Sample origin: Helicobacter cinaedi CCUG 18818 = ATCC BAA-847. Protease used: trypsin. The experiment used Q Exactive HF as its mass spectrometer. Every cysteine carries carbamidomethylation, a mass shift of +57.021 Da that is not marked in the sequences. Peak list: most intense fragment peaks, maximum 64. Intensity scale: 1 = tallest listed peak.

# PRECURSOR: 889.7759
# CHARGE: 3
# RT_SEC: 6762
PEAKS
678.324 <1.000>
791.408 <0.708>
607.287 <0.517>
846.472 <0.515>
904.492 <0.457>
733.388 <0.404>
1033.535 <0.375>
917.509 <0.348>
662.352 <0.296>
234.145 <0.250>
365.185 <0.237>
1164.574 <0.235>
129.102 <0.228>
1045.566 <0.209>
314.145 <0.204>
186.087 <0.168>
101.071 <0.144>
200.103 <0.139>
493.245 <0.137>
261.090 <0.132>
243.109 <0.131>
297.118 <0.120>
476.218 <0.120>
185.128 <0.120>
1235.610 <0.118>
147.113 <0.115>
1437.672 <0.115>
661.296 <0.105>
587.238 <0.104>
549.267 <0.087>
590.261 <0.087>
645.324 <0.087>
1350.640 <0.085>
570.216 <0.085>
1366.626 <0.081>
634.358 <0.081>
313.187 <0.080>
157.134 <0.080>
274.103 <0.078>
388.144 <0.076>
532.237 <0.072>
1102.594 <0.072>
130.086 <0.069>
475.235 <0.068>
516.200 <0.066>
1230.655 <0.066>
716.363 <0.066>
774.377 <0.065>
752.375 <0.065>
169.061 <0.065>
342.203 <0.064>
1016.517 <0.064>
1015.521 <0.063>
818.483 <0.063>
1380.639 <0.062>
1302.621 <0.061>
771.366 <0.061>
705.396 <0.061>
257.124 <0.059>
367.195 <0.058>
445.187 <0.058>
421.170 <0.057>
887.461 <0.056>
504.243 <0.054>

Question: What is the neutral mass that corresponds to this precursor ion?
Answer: Neutral mass = 3 × (m/z − 1.00728) = 2666.306 Da.

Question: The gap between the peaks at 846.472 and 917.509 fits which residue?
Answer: Observed difference: 71.037. Matching residue: alanine (A). Residue mass: 71.037.

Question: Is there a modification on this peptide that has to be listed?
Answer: No modifications to list.

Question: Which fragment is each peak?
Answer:
147.11	y1 +K
234.15	y2 +S
365.19	y3 +M
493.25	y4 +Q
607.29	y5 +N
678.32	y6 +A
791.41	y7 +I
904.49	y8 +L
1033.54	y9 +E
1164.57	y10 +M
1235.61	y11 +A
1350.64	y12 +D
1437.67	y13 +S
549.27	b4
662.35	b5 +I
733.39	b6 +A
367.20	b6 2+
846.47	b7 +L
917.51	b8 +A
1045.57	b9 +Q
1102.59	b10 +G
1230.66	b11 +Q
752.38	b14 2+ +SDA
129.10	y1-H2O
130.09	y1-NH3
475.24	y4-H2O
476.22	y4-NH3
590.26	y5-NH3
661.30	y6-NH3
774.38	y7-NH3
887.46	y8-NH3
1015.52	y9-H2O
1016.52	y9-NH3
532.24	b4-NH3
645.32	b5-NH3
716.36	b6-NH3
634.36	a5
705.40	a6
157.13	int IA-CO
185.13	int IA
186.09	int QG
200.10	int AQ
243.11	int NQ
257.12	int AQG
261.09	int ME
274.10	int SDA
313.19	int QIA
314.15	int QGQ
388.14	int GQSD
421.17	int YEQ
445.19	int ANQM
101.07	Imm-Q

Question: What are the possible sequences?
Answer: KYEQIALAQGQSDAMELIANQMSK
Probability: 99%
Close rivals: none close

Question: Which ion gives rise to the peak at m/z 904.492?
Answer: What appears at m/z 904.492 is y8, namely the last 8 residues (LIANQMSK), charge 1+.

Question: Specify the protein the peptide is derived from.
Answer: Mec-2 family protein (HCBAA847_1951, A0AAI8MPP6), residues 222 to 245.